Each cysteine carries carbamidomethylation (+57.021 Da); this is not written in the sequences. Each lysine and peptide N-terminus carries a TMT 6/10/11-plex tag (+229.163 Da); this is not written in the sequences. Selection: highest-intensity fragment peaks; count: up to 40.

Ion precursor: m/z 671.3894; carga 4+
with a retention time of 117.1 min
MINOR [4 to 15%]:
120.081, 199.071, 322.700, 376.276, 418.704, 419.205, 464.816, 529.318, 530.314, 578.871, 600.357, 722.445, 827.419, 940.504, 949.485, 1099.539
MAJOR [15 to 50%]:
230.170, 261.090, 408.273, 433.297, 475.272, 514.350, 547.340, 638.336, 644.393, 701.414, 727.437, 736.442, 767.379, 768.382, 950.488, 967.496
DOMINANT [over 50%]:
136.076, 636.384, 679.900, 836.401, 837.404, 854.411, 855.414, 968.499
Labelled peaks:
y1	376.276
y2	433.297
y3	547.340
y4	644.393
y4²⁺	322.700
y5	701.414
b3²⁺	408.273
b4²⁺	464.816
b5²⁺	514.350
b6²⁺	578.871
b7²⁺	636.384
b8²⁺	679.900
b9²⁺	736.442
y3-NH3	530.314
b9-H2O²⁺	727.437
Y immonium	136.076
whole tag	230.170
Top candidate: KLDIVEDSIYIAYGPNGK, 0.99
Mods: only the fixed ones
Backbone bonds with an ion: 12 of 17
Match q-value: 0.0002
Protein match: RNA-binding protein 12 (RBM12, Q9NTZ6)
Location: 452-469
Species: Homo sapiens
Measured neutral mass: 2681.528 Da
Order taken from the database: K1-D3, Y10-Y13

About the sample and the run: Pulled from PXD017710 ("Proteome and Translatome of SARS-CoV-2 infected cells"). Sample organism: Homo sapiens. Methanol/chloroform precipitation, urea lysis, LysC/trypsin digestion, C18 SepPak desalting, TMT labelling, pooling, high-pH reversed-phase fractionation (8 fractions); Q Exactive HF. Protease: trypsin. Acquired on Q Exactive HF with HCD.